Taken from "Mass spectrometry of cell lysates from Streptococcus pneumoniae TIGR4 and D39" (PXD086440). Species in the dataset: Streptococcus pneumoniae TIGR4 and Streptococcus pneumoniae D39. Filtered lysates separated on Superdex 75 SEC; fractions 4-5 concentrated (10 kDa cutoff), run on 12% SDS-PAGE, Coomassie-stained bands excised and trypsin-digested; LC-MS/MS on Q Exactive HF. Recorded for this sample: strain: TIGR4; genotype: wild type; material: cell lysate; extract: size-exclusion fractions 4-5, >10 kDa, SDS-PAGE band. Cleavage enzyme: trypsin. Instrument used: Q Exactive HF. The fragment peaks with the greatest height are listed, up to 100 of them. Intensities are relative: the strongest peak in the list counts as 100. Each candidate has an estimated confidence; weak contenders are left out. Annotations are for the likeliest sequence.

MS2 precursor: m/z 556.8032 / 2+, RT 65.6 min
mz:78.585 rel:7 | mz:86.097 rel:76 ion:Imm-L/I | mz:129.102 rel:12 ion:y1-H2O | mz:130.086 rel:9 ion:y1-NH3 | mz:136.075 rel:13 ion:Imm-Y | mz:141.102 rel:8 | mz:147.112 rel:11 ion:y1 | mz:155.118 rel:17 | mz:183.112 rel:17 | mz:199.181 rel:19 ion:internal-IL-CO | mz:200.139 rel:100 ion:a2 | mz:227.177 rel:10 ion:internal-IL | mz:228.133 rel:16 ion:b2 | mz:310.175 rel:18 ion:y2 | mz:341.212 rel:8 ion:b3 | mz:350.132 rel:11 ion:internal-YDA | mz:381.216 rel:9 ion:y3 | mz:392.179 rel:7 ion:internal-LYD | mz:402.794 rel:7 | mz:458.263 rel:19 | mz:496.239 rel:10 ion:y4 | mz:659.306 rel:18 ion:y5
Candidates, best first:
1. NILLYDAYK	0.99
Formula: C53H81N11O15
Matched intensity: 82%
Bond coverage: 7 of 8
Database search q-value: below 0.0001
Protein match: Immunoglobulin A1 protease (iga, Q97QP7)
Residues: 1571-1579
Protein's organism: Streptococcus pneumoniae
Residues the ladder does not order: N1-I2